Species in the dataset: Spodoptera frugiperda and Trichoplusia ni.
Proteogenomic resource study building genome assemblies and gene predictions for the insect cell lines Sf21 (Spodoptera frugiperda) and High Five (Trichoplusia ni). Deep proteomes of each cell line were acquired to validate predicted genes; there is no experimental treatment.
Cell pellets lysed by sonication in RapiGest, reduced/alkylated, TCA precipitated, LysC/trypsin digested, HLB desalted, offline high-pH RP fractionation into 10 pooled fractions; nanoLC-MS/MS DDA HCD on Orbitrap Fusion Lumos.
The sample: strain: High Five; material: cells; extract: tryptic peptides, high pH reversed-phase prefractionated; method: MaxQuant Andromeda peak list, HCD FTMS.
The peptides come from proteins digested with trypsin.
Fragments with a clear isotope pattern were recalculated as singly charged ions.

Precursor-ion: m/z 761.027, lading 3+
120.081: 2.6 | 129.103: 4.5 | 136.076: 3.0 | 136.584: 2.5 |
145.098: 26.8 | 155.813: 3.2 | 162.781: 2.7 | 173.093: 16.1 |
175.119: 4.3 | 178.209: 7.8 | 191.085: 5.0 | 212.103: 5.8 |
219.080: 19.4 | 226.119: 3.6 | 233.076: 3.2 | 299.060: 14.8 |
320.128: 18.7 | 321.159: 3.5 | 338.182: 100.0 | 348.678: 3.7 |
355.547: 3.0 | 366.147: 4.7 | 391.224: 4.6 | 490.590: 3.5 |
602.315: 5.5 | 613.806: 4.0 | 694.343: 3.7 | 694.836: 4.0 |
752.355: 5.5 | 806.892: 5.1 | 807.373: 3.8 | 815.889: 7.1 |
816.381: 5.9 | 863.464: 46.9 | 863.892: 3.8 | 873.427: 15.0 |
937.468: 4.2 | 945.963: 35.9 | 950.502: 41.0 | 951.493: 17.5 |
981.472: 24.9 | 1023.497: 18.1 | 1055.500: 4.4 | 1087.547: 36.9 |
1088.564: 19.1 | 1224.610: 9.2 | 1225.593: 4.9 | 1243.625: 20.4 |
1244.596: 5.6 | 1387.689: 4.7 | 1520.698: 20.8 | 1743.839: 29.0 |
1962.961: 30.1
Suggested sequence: TAM[Oxidation]AFLQDYHHSPSILDYR
ID confidence: 0.99
PTMs: oxidation on M3
Formula: C102H149N27O31S
Intensity explained: 64%
Bonds covered: 12 of 18
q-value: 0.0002
From protein: Cyclin-Q (LOC113494801, A0A7E5VL73)
Taxon: Trichoplusia ni
Precursor neutral mass: 2280.059 Da
Marked peaks: 175.119 y1 +R, 338.182 y2 +Y, 863.464 y7, 950.502 y8 +S, 1087.547 y9 +H, 1224.610 y10 +H, 1387.689 y11 +Y, 694.343 y11++, 815.889 y13++ +QD, 1743.839 y14 +L, 945.963 y15++ +F, 981.472 y16++ +A, 173.093 b2 +TA, 320.128 b3 +M[Oxidation], 321.159 y2-NH3, 806.892 y13-H2O++, 807.373 y13-NH3++, 145.098 a2, 191.085 AM[Oxidation]-CO internal, 219.080 AM[Oxidation] internal, 366.147 M[Oxidation]AF internal, 120.081 Imm-F, 136.076 Imm-Y